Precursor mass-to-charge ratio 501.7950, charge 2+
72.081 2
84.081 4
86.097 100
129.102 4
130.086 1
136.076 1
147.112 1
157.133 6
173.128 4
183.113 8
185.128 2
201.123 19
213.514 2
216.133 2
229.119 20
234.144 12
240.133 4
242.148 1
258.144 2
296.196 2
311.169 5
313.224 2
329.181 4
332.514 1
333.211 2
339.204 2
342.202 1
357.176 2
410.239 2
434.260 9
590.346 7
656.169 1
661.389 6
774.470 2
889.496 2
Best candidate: IDLAGVTVSK
Probability correct: 99%
Molecular formula: C44H79N11O15 | Theoretical neutral mass: 1001.5757 Da | Share of listed intensity explained: 88% | Order taken from the database: G5-V6
Marked peaks:
imm V 72.081
imm K-NH3 84.081
imm L/I 86.097
y1-H2O+ 129.102
y1-NH3+ 130.086
y1+ 147.112
internal LA-CO 157.133
internal LA 185.128
a2+ 201.123
y2-H2O+ 216.133
b2+ 229.119
y2+ 234.144
internal GVT-H2O 240.133
internal LAG 242.148
internal GVT 258.144
internal AGVT 329.181
y3+ 333.211
b3+ 342.202
internal DLAG 357.176
y4+ 434.260
y6+ 590.346
y7+ 661.389
y8+ 774.470
y9+ 889.496

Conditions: organism=Microbacterium sp. LEw-1055. Sample details: strain: Viu22. The digesting enzyme was trypsin. Which instrument? Q Exactive HF.